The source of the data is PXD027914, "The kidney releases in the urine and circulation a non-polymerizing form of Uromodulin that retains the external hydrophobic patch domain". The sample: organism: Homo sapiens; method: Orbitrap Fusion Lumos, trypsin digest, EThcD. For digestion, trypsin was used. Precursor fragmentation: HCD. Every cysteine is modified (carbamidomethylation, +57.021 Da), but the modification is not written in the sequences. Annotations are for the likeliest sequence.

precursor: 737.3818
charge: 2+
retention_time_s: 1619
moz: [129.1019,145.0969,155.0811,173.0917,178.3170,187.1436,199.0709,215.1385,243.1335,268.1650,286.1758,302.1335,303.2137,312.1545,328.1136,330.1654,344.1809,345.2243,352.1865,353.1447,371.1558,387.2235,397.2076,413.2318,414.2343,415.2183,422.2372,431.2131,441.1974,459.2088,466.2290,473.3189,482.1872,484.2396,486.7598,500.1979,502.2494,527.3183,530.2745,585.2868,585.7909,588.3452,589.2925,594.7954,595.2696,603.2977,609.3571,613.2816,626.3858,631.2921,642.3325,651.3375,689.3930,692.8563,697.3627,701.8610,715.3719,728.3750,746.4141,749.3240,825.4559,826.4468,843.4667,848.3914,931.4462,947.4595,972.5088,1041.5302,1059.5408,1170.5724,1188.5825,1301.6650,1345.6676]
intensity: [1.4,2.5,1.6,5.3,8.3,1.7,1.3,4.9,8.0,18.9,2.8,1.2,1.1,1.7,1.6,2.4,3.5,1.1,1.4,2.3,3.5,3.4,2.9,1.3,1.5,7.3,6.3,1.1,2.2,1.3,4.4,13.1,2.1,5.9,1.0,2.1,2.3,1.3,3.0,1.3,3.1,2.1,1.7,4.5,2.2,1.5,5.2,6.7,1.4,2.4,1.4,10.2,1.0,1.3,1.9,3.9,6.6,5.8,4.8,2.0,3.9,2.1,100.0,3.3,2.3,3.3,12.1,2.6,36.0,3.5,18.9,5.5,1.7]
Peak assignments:
* 303.2137 = y2
* 473.3189 = y4
* 588.3452 = y5
* 689.3930 = y6
* 746.4141 = y7
* 843.4667 = y8
* 422.2372 = y8^2
* 972.5088 = y9
* 486.7598 = y9^2
* 1059.5408 = y10
* 530.2745 = y10^2
* 1188.5825 = y11
* 594.7954 = y11^2
* 1301.6650 = y12
* 651.3375 = y12^2
* 701.8610 = y13^2
* 173.0917 = b2
* 286.1758 = b3
* 415.2183 = b4
* 502.2494 = b5
* 631.2921 = b6
* 129.1019 = y1-H2O
* 825.4559 = y8-H2O
* 826.4468 = y8-NH3
* 413.2318 = y8-H2O^2
* 1041.5302 = y10-H2O
* 1170.5724 = y11-H2O
* 585.7909 = y11-H2O^2
* 642.3325 = y12-H2O^2
* 692.8563 = y13-H2O^2
* 155.0811 = b2-H2O
* 268.1650 = b3-H2O
* 397.2076 = b4-H2O
* 484.2396 = b5-H2O
* 613.2816 = b6-H2O
* 145.0969 = a2
* 387.2235 = a4
* 603.2977 = a6
* 728.3750 = precursor-H2O^2
* 187.1436 = int. TL-CO
* 215.1385 = int. TL
* 243.1335 = int. LE
* 312.1545 = int. LES-H2O
* 330.1654 = int. LES
* 344.1809 = int. TLE
* 371.1558 = int. SEPG
* 431.2131 = int. TLES
* 459.2088 = int. LESE
Top candidate: ATLESEPGTDGLRK
Estimated confidence: 0.99
Modifications: none
Formula: C61H104N18O24
Calculated monoisotopic mass: 1472.7471 Da
Intensity explained: 84%
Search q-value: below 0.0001
Precursor neutral mass: 1472.749 Da
Likely also present: KGEVIVVCGPSGSGK, 2+, precursor 737.39. Ions: b4 414.2343, b5 527.3183, y7 589.2925, b6 626.3858, y8 749.3240, y9 848.3914, y10 947.4595, y14 1345.6676